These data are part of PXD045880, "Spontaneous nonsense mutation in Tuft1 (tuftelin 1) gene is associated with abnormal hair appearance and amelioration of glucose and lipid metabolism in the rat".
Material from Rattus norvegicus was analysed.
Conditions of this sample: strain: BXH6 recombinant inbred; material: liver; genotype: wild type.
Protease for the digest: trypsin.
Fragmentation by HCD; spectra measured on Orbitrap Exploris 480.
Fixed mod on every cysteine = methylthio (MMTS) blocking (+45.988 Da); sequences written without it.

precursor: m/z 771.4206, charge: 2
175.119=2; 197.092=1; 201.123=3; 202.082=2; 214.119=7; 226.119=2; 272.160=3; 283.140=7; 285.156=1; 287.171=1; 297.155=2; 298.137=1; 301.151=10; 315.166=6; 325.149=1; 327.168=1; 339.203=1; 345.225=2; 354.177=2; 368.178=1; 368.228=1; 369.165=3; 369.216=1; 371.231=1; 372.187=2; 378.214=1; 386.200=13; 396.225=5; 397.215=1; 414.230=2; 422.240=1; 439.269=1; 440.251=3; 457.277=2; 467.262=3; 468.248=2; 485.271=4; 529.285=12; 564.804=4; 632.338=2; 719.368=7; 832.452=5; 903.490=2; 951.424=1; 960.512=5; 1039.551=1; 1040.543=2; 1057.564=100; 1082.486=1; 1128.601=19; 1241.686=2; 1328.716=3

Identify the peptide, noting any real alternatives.
VNSLAPGAISGTEGLR
P(correct): 99%

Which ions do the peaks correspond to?
175.12 (y(1)), 345.23 (y(3)), 632.34 (y(6)), 719.37 (y(7)), 832.45 (y(8)), 903.49 (y(9)), 960.51 (y(10)), 1057.56 (y(11)), 529.29 (y(11)++), 1128.60 (y(12)), 564.80 (y(12)++), 1241.69 (y(13)), 1328.72 (y(14)), 214.12 (b(2)), 301.15 (b(3)), 485.27 (b(5)), 1039.55 (y(11)-H2O), 1040.54 (y(11)-NH3), 197.09 (b(2)-NH3), 283.14 (b(3)-H2O), 396.23 (b(4)-H2O), 467.26 (b(5)-H2O), 468.25 (b(5)-NH3), 457.28 (a(5)), 201.12 (int SL), 202.08 (int NS), 226.12 (int APG), 272.16 (int SLA), 297.16 (int APGA), 315.17 (int NSL), 339.20 (int LAPG), 369.22 (int SLAP), 386.20 (int NSLA)

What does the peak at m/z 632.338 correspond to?
m/z 632.338 is y(6): the last 6 residues (GTEGLR), charge 1+.

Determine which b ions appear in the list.
b2, b3 and b5.